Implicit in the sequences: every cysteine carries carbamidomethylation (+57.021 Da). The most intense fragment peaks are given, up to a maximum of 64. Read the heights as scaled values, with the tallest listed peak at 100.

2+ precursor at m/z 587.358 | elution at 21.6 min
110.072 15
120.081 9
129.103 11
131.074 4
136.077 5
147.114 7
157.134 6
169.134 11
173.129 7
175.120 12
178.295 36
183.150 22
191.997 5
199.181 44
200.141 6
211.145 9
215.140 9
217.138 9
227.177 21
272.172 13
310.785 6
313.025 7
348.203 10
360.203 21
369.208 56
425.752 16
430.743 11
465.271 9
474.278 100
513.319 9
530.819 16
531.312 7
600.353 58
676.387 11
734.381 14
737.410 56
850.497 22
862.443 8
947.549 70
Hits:
- ILPLHSQIPR (prob. 99%)
Modifications: none
Theoretical neutral mass: 1172.7030 Da
Bond coverage: 8 of 9
Protein: ATP-dependent RNA helicase A (DHX9, Q08211)
Protein positions: 683-692
Species: Homo sapiens
Order not fixed by the main ion series: Q7-I8
Peak annotations:
474.278 y8++
947.549 y8
600.353 y5
369.208 y6++
737.410 y6
199.181 a2
183.150 LP-CO internal
850.497 y7
227.177 b2
360.203 y6-H2O++
530.819 y9++
425.752 y7++
110.072 Imm-H
272.172 y2
175.120 y1
676.387 PLHSQI internal
348.203 PLH internal
211.145 LP internal
465.271 y8-H2O++
513.319 y4

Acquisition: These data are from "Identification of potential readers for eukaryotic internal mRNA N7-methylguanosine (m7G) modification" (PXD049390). The sample comes from Homo sapiens. The proteins underwent trypsin digestion. Mass spectrometer: Orbitrap Fusion Lumos.